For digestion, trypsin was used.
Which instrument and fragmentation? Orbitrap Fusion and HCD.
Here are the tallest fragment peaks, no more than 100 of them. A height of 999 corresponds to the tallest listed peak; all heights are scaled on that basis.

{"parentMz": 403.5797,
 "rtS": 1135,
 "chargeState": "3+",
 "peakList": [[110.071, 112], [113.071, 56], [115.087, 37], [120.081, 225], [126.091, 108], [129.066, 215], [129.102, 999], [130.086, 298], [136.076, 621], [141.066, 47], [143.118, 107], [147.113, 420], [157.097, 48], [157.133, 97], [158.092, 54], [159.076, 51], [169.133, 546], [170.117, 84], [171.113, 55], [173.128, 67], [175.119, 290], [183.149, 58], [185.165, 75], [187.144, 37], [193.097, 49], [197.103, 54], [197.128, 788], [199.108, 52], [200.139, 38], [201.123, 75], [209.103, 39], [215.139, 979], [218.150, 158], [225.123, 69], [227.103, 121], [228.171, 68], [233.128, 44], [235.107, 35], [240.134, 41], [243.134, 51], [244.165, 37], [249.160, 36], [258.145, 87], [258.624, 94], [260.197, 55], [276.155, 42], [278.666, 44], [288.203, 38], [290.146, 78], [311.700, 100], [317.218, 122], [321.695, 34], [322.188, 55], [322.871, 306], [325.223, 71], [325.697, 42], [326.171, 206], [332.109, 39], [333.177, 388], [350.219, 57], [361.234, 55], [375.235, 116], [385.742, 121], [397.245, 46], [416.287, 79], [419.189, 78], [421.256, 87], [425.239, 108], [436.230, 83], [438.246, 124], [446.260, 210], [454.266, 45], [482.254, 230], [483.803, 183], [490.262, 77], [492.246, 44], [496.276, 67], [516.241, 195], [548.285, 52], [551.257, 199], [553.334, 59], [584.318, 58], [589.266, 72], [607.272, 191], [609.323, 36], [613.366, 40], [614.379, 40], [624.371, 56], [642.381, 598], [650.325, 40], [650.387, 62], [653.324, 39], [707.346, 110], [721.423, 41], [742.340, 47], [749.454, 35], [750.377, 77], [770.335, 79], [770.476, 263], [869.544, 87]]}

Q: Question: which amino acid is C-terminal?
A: That is lysine (K).

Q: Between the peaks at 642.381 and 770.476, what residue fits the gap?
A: The spacing of 128.095 matches lysine (K), whose residue mass is 128.095.

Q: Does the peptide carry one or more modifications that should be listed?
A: Nope.

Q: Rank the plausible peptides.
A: EIPVKPEVVAK (confidence 99%)

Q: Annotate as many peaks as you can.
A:
129.102 y1-H2O
130.086 y1-NH3
147.113 y1
200.139 y2-H2O
201.123 y2-NH3
215.139 a2
218.150 y2
225.123 b2-H2O
243.134 b2
317.218 y3
321.695 y6++
322.871 y9+++
325.223 PVK internal
326.171 PEV internal
385.742 y7++
416.287 y4
425.239 PEVV internal
438.246 b8-NH3++
454.266 VKPE internal
483.803 y9++
496.276 PEVVA internal
624.371 y6-H2O
642.381 y6
650.387 PVKPEV internal
770.476 y7
869.544 y8